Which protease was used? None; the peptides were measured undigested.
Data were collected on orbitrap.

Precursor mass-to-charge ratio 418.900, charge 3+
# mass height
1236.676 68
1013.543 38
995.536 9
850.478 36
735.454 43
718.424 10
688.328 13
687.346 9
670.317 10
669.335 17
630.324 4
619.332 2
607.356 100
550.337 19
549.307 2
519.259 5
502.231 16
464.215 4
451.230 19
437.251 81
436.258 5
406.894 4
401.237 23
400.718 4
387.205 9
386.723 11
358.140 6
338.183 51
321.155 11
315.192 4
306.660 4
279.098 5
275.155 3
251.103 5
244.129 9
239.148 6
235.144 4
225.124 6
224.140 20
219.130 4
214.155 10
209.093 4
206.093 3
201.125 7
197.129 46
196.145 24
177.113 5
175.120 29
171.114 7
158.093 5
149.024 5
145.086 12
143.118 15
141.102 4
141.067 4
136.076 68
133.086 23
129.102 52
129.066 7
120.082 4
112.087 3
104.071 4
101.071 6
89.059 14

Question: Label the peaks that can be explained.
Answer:
  101.071 a(1)+
  112.087 R-NH3 immonium
  136.076 Y immonium
  143.118 GL-CO internal
  158.093 y(1)-NH3+
  171.114 GL internal
  175.120 y(1)+
  214.155 a(2)+
  219.130 y(3)++
  224.140 b(2)-H2O+
  225.124 b(2)-NH3+
  244.129 DK internal
  251.103 YD-CO internal
  279.098 YD internal
  321.155 y(2)-NH3+
  338.183 y(2)+
  387.205 b(3)-H2O+
  400.718 b(7)-H2O++
  437.251 y(3)+
  464.215 YDKG internal
  502.231 b(4)-H2O+
  550.337 y(4)+
  607.356 y(5)+
  630.324 b(5)-H2O+
  687.346 b(6)-H2O+
  688.328 b(6)-NH3+
  718.424 y(6)-NH3+
  735.454 y(6)+
  850.478 y(7)+
  995.536 y(8)-H2O+
  1013.543 y(8)+

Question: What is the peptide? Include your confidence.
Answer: QLYDKGLVYR (0.99)